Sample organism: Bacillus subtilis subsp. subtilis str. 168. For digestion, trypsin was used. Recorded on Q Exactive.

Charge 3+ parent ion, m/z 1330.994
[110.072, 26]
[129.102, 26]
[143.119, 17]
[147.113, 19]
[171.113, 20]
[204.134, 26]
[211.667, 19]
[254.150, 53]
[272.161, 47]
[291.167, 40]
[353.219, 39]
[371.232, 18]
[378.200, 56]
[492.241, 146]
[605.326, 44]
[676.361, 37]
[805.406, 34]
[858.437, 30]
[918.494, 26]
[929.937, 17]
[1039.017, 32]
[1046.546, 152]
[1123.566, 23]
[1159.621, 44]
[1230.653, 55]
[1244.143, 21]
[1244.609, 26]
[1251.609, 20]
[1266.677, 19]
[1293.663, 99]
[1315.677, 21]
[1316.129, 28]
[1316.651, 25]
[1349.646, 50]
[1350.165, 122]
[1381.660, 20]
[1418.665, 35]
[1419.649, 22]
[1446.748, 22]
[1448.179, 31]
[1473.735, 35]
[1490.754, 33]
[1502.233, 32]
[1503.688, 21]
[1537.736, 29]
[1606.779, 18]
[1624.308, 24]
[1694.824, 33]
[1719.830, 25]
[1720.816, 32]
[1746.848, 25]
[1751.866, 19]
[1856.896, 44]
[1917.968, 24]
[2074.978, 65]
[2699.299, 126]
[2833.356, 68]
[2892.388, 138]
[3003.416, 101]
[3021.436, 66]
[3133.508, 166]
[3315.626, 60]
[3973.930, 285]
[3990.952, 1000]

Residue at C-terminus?
K (lysine).

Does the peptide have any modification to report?
No reportable modification.

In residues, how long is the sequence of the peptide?
38 residues in total.

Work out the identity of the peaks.
147.113 = y1 +K, 204.134 = y2 +G, 291.167 = y3 +S, 378.200 = y4 +S, 492.241 = y5 +N, 605.326 = y6 +I, 676.361 = y7 +A, 805.406 = y8 +E, 918.494 = y9 +L, 1046.546 = y11 +GA, 1159.621 = y12 +L, 1230.653 = y13 +A, 1490.754 = y15 +EM, 1719.830 = y17 +ND, 1856.896 = y18 +H, 2074.978 = y20 +FA, 1349.646 = y26 2+, 2892.388 = y28 +GH, 3133.508 = y30 +LQ, 171.113 = b2 +GL, 272.161 = b3 +T, 371.232 = b4 +V, 858.437 = b8, 1293.663 = b12, 3315.626 = b31, 129.102 = y1-H2O, 1473.735 = y15-NH3, 3003.416 = y29-NH3, 1502.233 = y29-NH3 2+, 254.150 = b3-H2O, 353.219 = b4-H2O, 143.119 = a2, 3990.952 = precursor, 110.072 = imm. H

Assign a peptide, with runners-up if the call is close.
GLTVMENLLQGHPDIQAVFAHNDEMALGALEAINSSGK (high)